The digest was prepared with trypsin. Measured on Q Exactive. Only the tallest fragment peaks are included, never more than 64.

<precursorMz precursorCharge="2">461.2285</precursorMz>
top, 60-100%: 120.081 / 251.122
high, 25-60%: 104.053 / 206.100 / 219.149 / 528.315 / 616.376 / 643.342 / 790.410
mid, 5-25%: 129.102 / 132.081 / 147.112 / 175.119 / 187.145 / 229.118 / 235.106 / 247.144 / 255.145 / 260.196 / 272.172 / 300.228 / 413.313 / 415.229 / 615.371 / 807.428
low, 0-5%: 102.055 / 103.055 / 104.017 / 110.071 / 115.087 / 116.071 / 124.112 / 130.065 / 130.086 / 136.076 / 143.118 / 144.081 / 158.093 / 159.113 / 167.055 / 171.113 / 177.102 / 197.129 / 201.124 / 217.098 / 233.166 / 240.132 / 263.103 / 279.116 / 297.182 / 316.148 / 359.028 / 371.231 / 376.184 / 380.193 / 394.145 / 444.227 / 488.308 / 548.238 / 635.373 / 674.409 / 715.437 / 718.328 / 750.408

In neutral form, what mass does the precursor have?
Multiplying (m/z − 1.00728) by 2 gives a neutral mass of 920.442 Da.

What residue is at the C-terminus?
Arginine, symbol R.

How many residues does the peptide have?
It has 7 residues.

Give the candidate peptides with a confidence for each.
  MFDIE(me)PR	90%

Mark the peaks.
{"120.081": "F immonium", "251.122": "a(2)", "643.342": "y(5)", "528.315": "y(4)", "104.053": "M immonium", "790.410": "y(6)", "255.145": "y(2)-17", "272.172": "y(2)", "415.229": "y(3)", "175.119": "y(1)", "235.106": "int. FD-28", "229.118": "int. DI", "279.116": "b(2)", "263.103": "int. FD", "394.145": "b(3)", "201.124": "int. DI-28", "158.093": "y(1)-17", "376.184": "int. FDI"}